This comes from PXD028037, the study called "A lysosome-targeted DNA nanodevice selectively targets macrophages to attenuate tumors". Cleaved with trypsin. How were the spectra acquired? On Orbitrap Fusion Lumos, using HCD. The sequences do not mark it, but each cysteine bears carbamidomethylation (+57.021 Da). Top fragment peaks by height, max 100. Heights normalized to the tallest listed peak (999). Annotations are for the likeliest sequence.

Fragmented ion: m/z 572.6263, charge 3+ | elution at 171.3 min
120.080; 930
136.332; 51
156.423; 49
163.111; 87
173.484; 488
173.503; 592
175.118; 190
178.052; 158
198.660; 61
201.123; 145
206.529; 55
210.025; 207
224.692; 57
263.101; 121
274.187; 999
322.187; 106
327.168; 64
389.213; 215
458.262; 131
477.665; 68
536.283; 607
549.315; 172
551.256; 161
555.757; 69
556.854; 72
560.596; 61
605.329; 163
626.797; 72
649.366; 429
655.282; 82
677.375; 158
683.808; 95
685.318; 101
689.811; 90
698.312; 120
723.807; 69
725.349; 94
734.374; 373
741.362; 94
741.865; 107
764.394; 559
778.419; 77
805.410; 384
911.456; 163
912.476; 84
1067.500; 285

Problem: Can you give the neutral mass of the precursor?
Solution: The neutral mass is 1714.857 Da, from (m/z − 1.00728) × 3.

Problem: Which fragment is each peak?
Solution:
175.12,y1
274.19,y2
389.21,y3
536.28,y4
649.37,y5
764.39,y6
911.46,y7
458.26,b4
605.33,b5
734.37,b6
805.41,b7
1067.50,b9
741.87,y12-H2O(2+)
327.17,b3-H2O
263.10,int FD
120.08,imm(F)

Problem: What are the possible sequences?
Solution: KSELFEAFDLFDVR 99%

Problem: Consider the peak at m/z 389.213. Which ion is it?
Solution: The ion observed at m/z 389.213 is y3. It represents the last 3 residues (DVR), charge 1+.